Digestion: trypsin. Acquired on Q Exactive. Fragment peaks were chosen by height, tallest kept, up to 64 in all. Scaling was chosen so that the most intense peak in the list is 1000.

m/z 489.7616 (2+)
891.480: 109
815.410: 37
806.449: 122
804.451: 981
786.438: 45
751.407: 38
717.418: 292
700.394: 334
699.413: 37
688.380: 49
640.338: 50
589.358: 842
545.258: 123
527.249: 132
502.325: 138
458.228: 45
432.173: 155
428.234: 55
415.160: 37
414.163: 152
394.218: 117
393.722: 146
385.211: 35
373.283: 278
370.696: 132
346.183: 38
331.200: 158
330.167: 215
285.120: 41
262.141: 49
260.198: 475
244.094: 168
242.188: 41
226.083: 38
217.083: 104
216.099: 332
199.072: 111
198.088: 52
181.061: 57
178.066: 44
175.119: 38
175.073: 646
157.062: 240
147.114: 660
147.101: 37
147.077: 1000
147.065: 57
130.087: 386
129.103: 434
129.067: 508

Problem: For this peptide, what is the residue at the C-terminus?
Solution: K, that is, lysine.

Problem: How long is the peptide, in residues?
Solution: Residue count: 9.

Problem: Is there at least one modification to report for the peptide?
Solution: Nope.

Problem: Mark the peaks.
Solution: 147.114 -> y1; 260.198 -> y2; 373.283 -> y3; 502.325 -> y4; 589.358 -> y5; 717.418 -> y6; 804.451 -> y7; 891.480 -> y8; 175.073 -> b2; 129.103 -> y1-H2O; 130.087 -> y1-NH3; 242.188 -> y2-H2O; 699.413 -> y6-H2O; 700.394 -> y6-NH3; 786.438 -> y7-H2O; 393.722 -> y7-H2O^2+; 394.218 -> y7-NH3^2+; 157.062 -> b2-H2O; 244.094 -> b3-H2O; 147.077 -> a2; 198.088 -> internal SQ-H2O; 199.072 -> internal SE-H2O; 216.099 -> internal SQ; 217.083 -> internal SE; 330.167 -> internal SEI; 432.173 -> internal SQSE; 458.228 -> internal QSEI

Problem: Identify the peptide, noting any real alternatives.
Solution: SSSQSEILK (secure)

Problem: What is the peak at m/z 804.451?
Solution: The annotation at m/z 804.451 is y7, which stands for the last 7 residues (SQSEILK), charge 1+.

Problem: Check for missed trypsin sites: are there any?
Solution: Count: 0.

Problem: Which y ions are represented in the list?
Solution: y1, y2, y3, y4, y5, y6, y7 and y8.